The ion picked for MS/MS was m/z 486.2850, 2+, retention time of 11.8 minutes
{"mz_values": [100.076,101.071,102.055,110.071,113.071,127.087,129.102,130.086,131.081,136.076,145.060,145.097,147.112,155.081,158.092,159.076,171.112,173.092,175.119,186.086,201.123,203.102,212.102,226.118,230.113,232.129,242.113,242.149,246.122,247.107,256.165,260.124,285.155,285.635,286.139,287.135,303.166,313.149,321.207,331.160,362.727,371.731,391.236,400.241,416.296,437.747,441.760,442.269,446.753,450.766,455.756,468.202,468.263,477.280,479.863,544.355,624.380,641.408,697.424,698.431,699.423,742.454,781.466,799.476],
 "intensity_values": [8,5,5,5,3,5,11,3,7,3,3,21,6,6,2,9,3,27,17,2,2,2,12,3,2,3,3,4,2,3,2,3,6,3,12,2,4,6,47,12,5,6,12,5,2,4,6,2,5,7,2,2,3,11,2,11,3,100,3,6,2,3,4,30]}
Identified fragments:
- 131.08: internal TG-CO
- 145.10: a2
- 155.08: b2-H2O
- 158.09: y1-NH3
- 159.08: internal TG
- 173.09: b2
- 175.12: y1
- 212.10: b3-H2O
- 226.12: internal PGA
- 230.11: b3
- 242.11: internal TGT-H2O
- 242.15: internal GAI
- 260.12: internal TGT
- 303.17: a4
- 313.15: b4-H2O
- 321.21: y6^2
- 331.16: b4
- 362.73: y7-H2O^2
- 371.73: y7^2
- 391.24: y8-H2O^2
- 400.24: y8^2
- 416.30: y3
- 441.76: y9-H2O^2
- 450.77: y9^2
- 477.28: p-H2O^2
- 544.36: y5
- 624.38: y6-NH3
- 641.41: y6
- 742.45: y7
- 781.47: y8-H2O
- 799.48: y8
Sequence: ATGTPGAIKR (99%)
Mods: none
Monoisotopic mass: 970.5560 Da
Taxon: Marchantia polymorpha
Neutral mass: 970.555 Da
Order not shown by the fragments: G6-A7, I8-K9

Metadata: The sample analysed here came from Marchantia polymorpha. Sample conditions: run type: fraction series; material: thallus with rhizoids; pooled conditions: Tak-1, Tak-2, Mpfer-1, Mpmri-1; extract: strong cation exchange fractionation; fraction: SCX fraction 7. Peptides were generated by digestion with trypsin. Instrument used: Q Exactive Plus. Fragmentation used: HCD.